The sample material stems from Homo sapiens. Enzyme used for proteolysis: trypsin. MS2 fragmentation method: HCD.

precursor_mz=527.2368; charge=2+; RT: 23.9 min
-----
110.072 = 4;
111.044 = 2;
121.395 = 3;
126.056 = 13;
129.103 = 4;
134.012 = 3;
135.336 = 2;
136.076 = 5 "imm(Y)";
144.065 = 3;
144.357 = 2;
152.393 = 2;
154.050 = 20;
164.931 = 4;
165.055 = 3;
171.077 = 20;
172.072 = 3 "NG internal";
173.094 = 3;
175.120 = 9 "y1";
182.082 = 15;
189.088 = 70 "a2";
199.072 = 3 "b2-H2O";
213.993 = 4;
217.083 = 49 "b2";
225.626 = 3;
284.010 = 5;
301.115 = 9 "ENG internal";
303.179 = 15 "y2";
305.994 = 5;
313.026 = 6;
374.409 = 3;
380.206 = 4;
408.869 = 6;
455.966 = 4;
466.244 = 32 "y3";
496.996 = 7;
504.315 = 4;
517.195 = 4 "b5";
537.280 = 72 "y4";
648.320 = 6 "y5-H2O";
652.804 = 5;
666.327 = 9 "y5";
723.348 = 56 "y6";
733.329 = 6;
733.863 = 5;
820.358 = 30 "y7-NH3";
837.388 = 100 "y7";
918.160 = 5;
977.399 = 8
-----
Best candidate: SENGEAYQR
Chance of being right: 0.99
Other contenders: none
Mods: none
Elemental formula: C42H64N14O18
Calculated mass: 1052.4523 Da
Share of listed intensity explained: 72%
Backbone bonds with an ion: 7 of 8
Protein: Zinc transporter ZIP11 (SLC39A11, Q8N1S5)
Position in protein: 153-161
Protein's organism: Homo sapiens
Neutral mass: 1052.459 Da